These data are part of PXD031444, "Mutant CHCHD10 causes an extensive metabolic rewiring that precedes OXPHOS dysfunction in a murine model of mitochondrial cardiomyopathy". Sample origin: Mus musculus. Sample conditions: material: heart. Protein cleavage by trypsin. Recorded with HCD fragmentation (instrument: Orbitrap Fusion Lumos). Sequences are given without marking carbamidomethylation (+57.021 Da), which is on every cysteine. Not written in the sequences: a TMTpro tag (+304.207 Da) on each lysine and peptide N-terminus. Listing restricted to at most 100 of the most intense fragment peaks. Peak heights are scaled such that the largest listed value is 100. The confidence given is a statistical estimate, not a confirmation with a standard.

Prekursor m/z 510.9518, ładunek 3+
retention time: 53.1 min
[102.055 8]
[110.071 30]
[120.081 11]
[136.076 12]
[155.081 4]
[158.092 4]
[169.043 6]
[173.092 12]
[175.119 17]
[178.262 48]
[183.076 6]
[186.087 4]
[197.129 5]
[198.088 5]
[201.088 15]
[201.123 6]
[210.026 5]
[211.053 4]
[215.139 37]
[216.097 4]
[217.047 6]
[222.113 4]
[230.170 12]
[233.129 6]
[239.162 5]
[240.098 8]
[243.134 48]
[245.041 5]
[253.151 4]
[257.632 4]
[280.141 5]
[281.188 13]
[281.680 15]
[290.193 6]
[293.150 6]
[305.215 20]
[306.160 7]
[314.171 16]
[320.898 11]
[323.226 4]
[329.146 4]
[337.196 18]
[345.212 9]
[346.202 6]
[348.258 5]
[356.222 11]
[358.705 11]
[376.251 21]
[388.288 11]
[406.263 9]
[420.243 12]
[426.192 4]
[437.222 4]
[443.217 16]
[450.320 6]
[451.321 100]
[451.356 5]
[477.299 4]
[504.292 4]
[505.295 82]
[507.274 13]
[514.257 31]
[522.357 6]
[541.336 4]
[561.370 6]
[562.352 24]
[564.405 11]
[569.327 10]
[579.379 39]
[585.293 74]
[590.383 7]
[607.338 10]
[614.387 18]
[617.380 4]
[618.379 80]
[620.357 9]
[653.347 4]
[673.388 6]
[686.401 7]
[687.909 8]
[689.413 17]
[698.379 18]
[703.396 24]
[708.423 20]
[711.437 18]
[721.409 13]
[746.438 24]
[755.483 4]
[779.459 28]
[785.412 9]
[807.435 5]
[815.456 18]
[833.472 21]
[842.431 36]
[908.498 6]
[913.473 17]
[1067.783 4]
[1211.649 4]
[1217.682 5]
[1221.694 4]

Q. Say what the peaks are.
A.
ion	m/z
y1 +R	175.119
y2 +M	306.160
y3 +H	443.217
y3^2	222.113
y4 +A	514.257
y4^2	257.632
y5 +A	585.293
y5^2	293.150
y6 +I	698.379
y7 +S	785.412
y8 +G	842.431
y9 +A	913.473
b1 +A	376.251
b2 +E	505.295
b3 +I	618.379
b4 +A	689.413
b5 +G	746.438
b6 +S	833.472
y1-NH3	158.092
y3-NH3	426.192
b6-H2O	815.456
a1	348.258
a2	477.299
a3	590.383
internal-AGS-H2O	198.088
internal-AGS	216.097
internal-AAH	280.141
internal-EIA	314.171
immonium E	102.055
immonium H	110.071
intact tag	305.215

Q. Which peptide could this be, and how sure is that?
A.
1. AEIAGSIAAHMR [99%]

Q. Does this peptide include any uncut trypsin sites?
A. No site was missed.

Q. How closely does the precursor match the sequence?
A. Error in ppm: +1.8 (calculated m/z 510.9509).